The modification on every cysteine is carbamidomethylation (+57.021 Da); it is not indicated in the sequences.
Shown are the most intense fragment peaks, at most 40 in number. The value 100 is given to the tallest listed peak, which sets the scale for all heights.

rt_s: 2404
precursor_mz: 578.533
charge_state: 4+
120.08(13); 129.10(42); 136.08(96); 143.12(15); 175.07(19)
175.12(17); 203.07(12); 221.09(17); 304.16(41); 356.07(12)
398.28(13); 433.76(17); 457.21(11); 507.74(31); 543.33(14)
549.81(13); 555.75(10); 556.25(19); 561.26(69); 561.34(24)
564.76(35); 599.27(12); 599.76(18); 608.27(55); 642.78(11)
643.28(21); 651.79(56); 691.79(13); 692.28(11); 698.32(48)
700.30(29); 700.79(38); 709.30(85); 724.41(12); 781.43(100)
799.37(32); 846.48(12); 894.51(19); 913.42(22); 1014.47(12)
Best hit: YGLKVYGIDSSNTNTHGAEER (0.99)
Cleavages seen: 15 of 20
Taxon: Homo sapiens
Precursor neutral mass: 2310.103 Da
Residues whose order the peaks leave open: Y1-G2, L3-V5, G17-E19
Peak identities:
- Y immonium, 136.08
- int(SS), 175.07
- y1, 175.12
- int(DS), 203.07
- b2, 221.09
- y2, 304.16
- int(GLKV), 398.28
- y8++, 457.21
- y9++, 507.74
- b5-H2O, 543.33
- y10-H2O++, 555.75
- y10-NH3++, 556.25
- y5, 561.26
- b5, 561.34
- y10++, 564.76
- y11-H2O++, 599.27
- y11-NH3++, 599.76
- y11++, 608.27
- y12-H2O++, 642.78
- y12-NH3++, 643.28
- y12++, 651.79
- y6, 698.32
- y13-H2O++, 700.30
- y13-NH3++, 700.79
- y13++, 709.30
- b6, 724.41
- b7, 781.43
- y7, 799.37
- b8, 894.51
- y8, 913.42
- y9, 1014.47

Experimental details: This one is from Homo sapiens. The sample was digested using trypsin. Peptides were fragmented with HCD.